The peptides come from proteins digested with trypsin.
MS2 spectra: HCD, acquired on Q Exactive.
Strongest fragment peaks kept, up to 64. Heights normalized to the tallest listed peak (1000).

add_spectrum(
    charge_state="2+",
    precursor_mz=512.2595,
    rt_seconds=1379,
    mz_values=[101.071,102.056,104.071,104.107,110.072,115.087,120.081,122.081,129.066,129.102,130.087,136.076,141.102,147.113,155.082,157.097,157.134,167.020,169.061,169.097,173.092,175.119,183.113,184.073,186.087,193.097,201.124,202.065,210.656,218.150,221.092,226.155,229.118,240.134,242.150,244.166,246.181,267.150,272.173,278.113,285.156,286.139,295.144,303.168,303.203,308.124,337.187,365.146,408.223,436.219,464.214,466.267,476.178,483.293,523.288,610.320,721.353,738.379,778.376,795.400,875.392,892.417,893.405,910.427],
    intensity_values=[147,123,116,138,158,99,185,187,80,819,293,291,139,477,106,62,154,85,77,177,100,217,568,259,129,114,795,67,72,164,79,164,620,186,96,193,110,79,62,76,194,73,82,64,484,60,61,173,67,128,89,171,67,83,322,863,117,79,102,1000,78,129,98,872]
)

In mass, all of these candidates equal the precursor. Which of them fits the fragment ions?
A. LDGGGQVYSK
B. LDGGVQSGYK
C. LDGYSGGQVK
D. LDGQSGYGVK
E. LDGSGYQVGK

Answer: D

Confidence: very strong, 99%
Fragment matches: immonium Q 101.071; y(1)-H2O 129.102; y(1)-NH3 130.087; immonium Y 136.076; y(1) 147.113; internal GV 157.097; internal GQ 186.087; internal GY-CO 193.097; a(2) 201.124; internal GY 221.092; b(2) 229.118; y(2) 246.181; internal GYG 278.113; b(3) 286.139; y(3) 303.203; internal SGY 308.124; internal SGYG 365.146; y(4) 466.267; y(5) 523.288; y(6) 610.320; y(7)-NH3 721.353; y(7) 738.379; y(8)-NH3 778.376; y(8) 795.400; y(9)-H2O 892.417; y(9)-NH3 893.405; y(9) 910.427